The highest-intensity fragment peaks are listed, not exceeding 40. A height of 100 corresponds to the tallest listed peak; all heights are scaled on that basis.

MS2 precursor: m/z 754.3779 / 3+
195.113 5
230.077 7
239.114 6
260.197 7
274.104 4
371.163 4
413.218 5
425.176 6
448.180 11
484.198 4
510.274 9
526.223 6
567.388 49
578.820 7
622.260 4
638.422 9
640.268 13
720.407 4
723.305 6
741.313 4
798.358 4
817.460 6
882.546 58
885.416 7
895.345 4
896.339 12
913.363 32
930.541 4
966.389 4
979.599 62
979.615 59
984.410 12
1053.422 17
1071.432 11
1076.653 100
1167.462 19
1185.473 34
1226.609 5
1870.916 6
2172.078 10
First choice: HTADTNTGDASNPPPFAPPILK (very strong, 99%)
Formula: C100H153N27O33 | Precursor mass error: -0.2 ppm | Bond coverage: 14 of 21 | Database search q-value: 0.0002 | Taxon: Verticillium dahliae | Precursor neutral mass: 2260.112 Da | Residues the ladder does not order: H1-T2, A3-D4, G8-D9, P15-F16, P18-I20, L21-K22
Matched peaks:
195.113,internal PP
239.114,b2
260.197,y2
274.104,internal TGD
371.163,b7++
413.218,internal PPFA
425.176,b4
448.180,b9-H2O++
484.198,b10-NH3++
510.274,internal PPPFA
526.223,b5
567.388,y5
622.260,b6-H2O
638.422,y6
640.268,b6
723.305,b7-H2O
741.313,b7
882.546,y8
895.345,b9-H2O
896.339,b9-NH3
913.363,b9
966.389,b10-H2O
979.599,y9
984.410,b10
1053.422,b11-H2O
1071.432,b11
1076.653,y10
1167.462,b12-H2O
1185.473,b12

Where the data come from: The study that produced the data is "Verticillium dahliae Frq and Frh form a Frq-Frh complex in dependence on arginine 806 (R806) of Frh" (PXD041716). The material is from Verticillium dahliae JR2. Conditions of this sample: strain: JR2; material: mycelium; medium: simulated xylem medium; time: 2 days; extract: GFP pull-down eluate. Protein digestion was performed with trypsin. MS instrument: Q Exactive HF. The software merged each recognised isotope cluster into one peak at charge 1.